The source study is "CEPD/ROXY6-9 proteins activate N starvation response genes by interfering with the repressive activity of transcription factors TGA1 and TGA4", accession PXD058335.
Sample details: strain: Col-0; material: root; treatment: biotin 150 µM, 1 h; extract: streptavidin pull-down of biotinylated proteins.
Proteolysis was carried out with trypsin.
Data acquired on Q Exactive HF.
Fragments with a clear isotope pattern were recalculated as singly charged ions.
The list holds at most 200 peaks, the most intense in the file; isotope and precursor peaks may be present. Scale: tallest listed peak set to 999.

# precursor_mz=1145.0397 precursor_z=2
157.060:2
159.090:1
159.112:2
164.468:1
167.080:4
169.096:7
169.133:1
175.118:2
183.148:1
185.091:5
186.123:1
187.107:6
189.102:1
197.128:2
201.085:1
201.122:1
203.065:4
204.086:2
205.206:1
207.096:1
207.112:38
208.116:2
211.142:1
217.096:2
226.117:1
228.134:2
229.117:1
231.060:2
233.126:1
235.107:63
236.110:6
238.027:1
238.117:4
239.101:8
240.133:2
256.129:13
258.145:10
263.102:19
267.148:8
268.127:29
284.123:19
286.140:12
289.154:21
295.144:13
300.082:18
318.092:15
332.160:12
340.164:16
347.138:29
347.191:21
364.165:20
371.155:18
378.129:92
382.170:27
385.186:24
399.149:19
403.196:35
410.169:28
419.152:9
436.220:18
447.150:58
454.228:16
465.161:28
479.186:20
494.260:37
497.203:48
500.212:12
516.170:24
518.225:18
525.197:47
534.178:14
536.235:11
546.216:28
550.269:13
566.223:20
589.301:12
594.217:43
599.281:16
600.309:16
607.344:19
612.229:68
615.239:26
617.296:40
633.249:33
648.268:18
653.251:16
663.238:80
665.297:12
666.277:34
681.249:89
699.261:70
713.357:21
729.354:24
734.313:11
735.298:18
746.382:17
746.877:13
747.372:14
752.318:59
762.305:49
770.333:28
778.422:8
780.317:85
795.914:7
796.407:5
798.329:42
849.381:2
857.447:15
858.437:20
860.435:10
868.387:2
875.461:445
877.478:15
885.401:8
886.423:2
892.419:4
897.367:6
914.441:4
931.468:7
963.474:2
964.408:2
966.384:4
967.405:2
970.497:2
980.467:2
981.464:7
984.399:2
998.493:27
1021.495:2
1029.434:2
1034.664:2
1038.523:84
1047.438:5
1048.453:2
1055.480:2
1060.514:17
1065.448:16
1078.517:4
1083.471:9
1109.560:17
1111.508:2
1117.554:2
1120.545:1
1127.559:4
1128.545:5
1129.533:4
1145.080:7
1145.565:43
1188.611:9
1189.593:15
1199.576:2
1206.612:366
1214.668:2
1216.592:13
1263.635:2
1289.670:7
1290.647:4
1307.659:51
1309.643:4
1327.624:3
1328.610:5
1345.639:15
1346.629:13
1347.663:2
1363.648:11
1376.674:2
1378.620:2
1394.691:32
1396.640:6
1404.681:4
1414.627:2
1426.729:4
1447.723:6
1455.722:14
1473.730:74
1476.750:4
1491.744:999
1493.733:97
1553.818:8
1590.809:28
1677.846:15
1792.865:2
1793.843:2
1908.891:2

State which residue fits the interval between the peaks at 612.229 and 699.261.
The gap equals 87.032 and corresponds to serine (S), which has a residue mass of 87.032.

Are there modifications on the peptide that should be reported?
The answer is no.

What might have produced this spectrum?
  SFFDDSVPSTPAYPGNLFAEK | 0.99

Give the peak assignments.
1491.744 (y14); 875.461 (y8); 1206.612 (y11); 378.129 (internal-FDD); 681.249 (b6-18); 780.317 (b7-18); 1038.523 (y9); 1473.730 (y14-18); 699.261 (b6); 612.229 (b5); 235.107 (b2); 1307.659 (y12); 497.203 (b4); 525.197 (internal-FFDD); 594.217 (b5-18); 798.329 (b7); 617.296 (internal-PSTPAY); 207.112 (a2); 494.260 (y4); 1394.691 (y13); 268.127 (internal-PST-18); 465.161 (internal-FDDS); 410.169 (internal-FFD); 770.333 (a7); 1590.809 (y15); 347.191 (y3); 479.186 (b4-18); 858.437 (y8-17); 364.165 (b3-18); 263.102 (internal-FD); 607.344 (y5); 300.082 (internal-DDS-18); 746.382 (y14^2); 1109.560 (y10); 1065.448 (b10-18); 600.309 (internal-PGNLFA); 454.228 (internal-PSTPA); 1677.846 (y16); 318.092 (internal-DDS); 857.447 (y8-18); 1189.593 (y11-17); 746.877 (y14^2 13C); 295.144 (internal-FF); 332.160 (internal-PAY); 286.140 (internal-PST); 258.145 (y2-18); 1083.471 (b10); 1188.611 (y11-18); 267.148 (internal-FF-28); 795.914 (y15^2); 169.096 (internal-PA); 187.107 (internal-SV); 236.110 (b2 13C); 185.091 (internal-PS); 167.080 (internal-PS-18); 203.065 (internal-DS); 217.096 (b2-18); 1021.495 (y9-17); 1792.865 (y17); 231.060 (internal-DD); 228.134 (internal-NL); 1376.674 (y13-18); 964.408 (b9-18); 159.112 (internal-SV-28); 208.116 (a2 13C); 197.128 (internal-VP); 169.133 (internal-VP-28); 201.085 (internal-AE)